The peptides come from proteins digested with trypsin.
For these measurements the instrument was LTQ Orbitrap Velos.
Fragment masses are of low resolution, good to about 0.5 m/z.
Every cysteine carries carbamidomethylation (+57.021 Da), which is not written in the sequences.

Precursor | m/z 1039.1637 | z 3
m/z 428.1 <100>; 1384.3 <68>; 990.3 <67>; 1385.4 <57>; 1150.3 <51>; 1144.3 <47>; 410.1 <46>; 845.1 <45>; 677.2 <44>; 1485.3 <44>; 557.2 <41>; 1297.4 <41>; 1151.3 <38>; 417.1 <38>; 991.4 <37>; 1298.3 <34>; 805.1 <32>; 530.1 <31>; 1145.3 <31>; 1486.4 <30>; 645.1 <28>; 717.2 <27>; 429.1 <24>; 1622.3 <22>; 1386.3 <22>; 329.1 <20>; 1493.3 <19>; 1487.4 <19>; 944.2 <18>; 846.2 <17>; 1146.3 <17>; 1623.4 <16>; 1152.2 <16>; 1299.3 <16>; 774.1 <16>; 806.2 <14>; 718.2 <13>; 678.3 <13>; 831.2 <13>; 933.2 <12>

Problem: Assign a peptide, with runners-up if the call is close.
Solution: SLKVECGAWIGYEHTSFCGQQFILER
Probability: 0.99

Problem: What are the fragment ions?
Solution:
329.1  b3+
410.1  b4-H2O+
417.1  y3+
428.1  b4+
429.1  b4+ isotope
530.1  y4+
557.2  b5+
677.2  y5+
678.3  y5+ isotope
717.2  b6+
718.2  b6+ isotope
774.1  b7+
805.1  y6+
806.2  y6+ isotope
845.1  b8+
846.2  b8+ isotope
933.2  y7+
990.3  y8+
991.4  y8+ isotope
1144.3  b10+
1145.3  b10+ isotope
1150.3  y9+
1151.3  y9+ isotope
1297.4  y10+
1298.3  y10+ isotope
1384.3  y11+
1385.4  y11+ isotope
1485.3  y12+
1486.4  y12+ isotope
1493.3  b13+
1622.3  y13+
1623.4  y13+ isotope

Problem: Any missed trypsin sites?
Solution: It contains 1, located after K3.

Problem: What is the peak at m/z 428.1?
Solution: It is b4+ at m/z 428.1: the first 4 residues (SLKV), charge 1+.

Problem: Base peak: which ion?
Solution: That's b4+ at m/z 428.1, in other words the first 4 residues (SLKV), charge 1+.

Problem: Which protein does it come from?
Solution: Beta-crystallin A1 (Cryba1, P02525), residues 48 to 73.